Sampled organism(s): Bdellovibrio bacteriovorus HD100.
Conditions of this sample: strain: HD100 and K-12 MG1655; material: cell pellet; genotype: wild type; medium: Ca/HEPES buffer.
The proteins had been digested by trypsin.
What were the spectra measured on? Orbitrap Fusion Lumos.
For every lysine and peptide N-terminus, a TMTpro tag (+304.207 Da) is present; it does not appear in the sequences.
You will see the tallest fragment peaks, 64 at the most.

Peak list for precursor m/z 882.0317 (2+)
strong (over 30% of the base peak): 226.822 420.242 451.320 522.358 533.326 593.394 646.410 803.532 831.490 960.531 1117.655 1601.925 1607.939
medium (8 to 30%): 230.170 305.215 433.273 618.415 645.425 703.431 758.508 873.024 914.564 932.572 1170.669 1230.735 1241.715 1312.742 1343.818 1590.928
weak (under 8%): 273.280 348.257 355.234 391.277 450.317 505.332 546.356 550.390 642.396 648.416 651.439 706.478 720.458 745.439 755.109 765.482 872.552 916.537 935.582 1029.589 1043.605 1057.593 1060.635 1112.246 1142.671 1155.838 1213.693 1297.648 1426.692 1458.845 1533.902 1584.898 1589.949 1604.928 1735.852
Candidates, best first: {"DLLGQEPLAAK": "firm, 99%"}
Modified residues: only the fixed ones; Monoisotopic mass: 1762.0486 Da; Error: +0.2 ppm; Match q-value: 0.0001; Organism: Bdellovibrio bacteriovorus
Annotation: 305.215 = tag ion; 420.242 = b1; 451.320 = y1; 505.332 = a2; 522.358 = y2; 533.326 = b2; 593.394 = y3; 618.415 = a3; 646.410 = b3; 703.431 = b4; 706.478 = y4; 803.532 = y5; 831.490 = b5; 873.024 = p-H2O^2; 914.564 = y6-H2O; 932.572 = y6; 960.531 = b6; 1029.589 = a7; 1043.605 = y7-NH3; 1057.593 = b7; 1060.635 = y7; 1117.655 = y8; 1142.671 = a8; 1170.669 = b8; 1230.735 = y9; 1241.715 = b9; 1312.742 = b10; 1343.818 = y10